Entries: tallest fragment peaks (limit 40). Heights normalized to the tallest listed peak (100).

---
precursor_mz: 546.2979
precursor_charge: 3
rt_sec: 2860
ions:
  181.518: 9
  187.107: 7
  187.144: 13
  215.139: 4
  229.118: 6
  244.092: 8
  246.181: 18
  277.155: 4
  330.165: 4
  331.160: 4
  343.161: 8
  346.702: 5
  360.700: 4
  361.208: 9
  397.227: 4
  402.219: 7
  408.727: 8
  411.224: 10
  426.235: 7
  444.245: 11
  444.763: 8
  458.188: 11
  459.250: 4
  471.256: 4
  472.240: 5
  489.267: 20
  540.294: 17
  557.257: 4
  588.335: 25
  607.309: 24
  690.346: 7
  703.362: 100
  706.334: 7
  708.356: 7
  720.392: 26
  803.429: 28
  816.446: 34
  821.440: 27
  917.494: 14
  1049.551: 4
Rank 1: SDKLYLTIDVQDVK (prob. 0.99)
Modified residues: none
Molecular formula: C73H121N17O25
Theoretical neutral mass: 1635.8720 Da
Mass error: -0.0 ppm
Intensity explained: 89%
Bonds covered: 10 of 13
Source protein: Uncharacterized protein (CHLRE_07g341550v5, A8ITQ1)
Location: 13-26
Taxon: Chlamydomonas reinhardtii
Residues the ladder does not order: S1-K3, V13-K14
Fragment annotation: 187.144 = int. LT-CO; 215.139 = int. LT; 229.118 = int. ID; 244.092 = int. QD; 246.181 = y2; 277.155 = int. LY; 330.165 = int. TID; 331.160 = b3; 343.161 = int. DVQ; 360.700 = b6++; 361.208 = y3; 402.219 = b7-H2O++; 408.727 = y7++; 411.224 = b7++; 426.235 = b4-H2O; 444.245 = b4; 458.188 = int. DVQD; 459.250 = y8++; 471.256 = y4-H2O; 472.240 = y4-NH3; 489.267 = y4; 540.294 = precursor-H2O+++; 588.335 = y5; 607.309 = b5; 703.362 = y6; 720.392 = b6; 803.429 = b7-H2O; 816.446 = y7; 821.440 = b7; 917.494 = y8; 1049.551 = b9

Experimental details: This one is from Chlamydomonas reinhardtii. Sample conditions: strain: CC-4422 (dhc1b-3, mt+); genotype: dhc1b-3 temperature-sensitive dynein-2 heavy chain mutant; material: cilia; treatment: 34 °C for 10 hours, in situ DSSO cross-linking; medium: Tris-acetate-phosphate (TAP); extract: DSSO cross-linked peptides, size exclusion chromatography fraction; fraction: SEC C4. The proteins were cleaved with trypsin. Instrument | Orbitrap Eclipse.